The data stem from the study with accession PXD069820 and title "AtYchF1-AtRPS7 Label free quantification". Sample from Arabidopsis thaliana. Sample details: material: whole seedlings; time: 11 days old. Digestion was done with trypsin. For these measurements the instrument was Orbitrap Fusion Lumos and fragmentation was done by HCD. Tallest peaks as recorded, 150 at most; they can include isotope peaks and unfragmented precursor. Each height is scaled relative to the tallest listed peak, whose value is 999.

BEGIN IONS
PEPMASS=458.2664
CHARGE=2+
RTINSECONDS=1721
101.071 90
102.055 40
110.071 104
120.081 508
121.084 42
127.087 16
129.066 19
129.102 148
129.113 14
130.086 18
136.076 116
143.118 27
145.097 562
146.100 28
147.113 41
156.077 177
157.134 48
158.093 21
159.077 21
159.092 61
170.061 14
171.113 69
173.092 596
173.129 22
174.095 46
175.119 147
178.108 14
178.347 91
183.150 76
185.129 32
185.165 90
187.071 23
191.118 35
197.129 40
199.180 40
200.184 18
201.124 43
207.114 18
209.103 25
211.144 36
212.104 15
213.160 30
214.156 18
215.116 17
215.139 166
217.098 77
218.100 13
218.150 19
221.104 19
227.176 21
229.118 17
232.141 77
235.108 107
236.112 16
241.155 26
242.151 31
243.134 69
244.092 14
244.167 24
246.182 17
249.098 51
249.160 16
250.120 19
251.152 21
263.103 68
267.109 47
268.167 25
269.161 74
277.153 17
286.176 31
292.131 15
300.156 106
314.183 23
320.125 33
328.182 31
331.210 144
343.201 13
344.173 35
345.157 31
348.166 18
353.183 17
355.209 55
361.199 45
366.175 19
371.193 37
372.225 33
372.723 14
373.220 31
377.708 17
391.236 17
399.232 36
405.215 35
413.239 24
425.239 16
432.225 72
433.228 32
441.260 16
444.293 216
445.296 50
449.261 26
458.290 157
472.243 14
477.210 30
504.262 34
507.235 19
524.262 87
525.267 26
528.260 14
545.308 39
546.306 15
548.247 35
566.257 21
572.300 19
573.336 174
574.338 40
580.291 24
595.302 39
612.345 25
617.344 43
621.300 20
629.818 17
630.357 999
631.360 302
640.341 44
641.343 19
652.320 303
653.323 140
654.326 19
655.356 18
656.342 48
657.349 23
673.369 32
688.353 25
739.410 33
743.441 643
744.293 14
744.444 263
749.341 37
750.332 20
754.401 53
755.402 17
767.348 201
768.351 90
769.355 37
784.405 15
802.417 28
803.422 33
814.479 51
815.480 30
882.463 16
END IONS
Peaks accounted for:
- Imm-E, 102.06
- Imm-R, 129.11
- internal LG-CO, 143.12
- a2+, 145.10
- a2+ M+1, 146.10
- internal AL-CO, 157.13
- y1-NH3+, 158.09
- internal GE-CO, 159.08
- internal LG, 171.11
- b2+, 173.09
- b2+ M+1, 174.10
- y1+, 175.12
- internal AL, 185.13
- internal IV-CO, 185.17
- internal GE, 187.07
- internal IV, 213.16
- y2-NH3+, 215.12
- internal EI-CO, 215.14
- y2+, 232.14
- internal ALG, 242.15
- internal EI, 243.13
- b3-H2O+, 268.17
- b3+, 286.18
- internal LGE, 300.16
- y3-NH3+, 314.18
- y3+, 331.21
- b4+, 343.20
- internal ALGE, 371.19
- y7++, 372.23
- y8-NH3++, 399.23
- internal LGEI, 413.24
- y4+, 444.29
- y4+ M+1, 445.30
- precursor-H2O++, 449.26
- b5+, 472.24
- y5+, 573.34
- y5+ M+1, 574.34
- y6-H2O+, 612.35
- y6+, 630.36
- y6+ M+1, 631.36
- y7+, 743.44
- y7+ M+1, 744.44
- y8+, 814.48
- y8+ M+1, 815.48
Rank 1: TALGEIVGR
Estimated probability: 99%
Other possibilities: -
Modifications: none
Formula: C39H70N12O13
Mass error: -0.3 ppm
Bonds covered: 8 of 8
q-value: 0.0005
Cleavage: one end was not made by the enzyme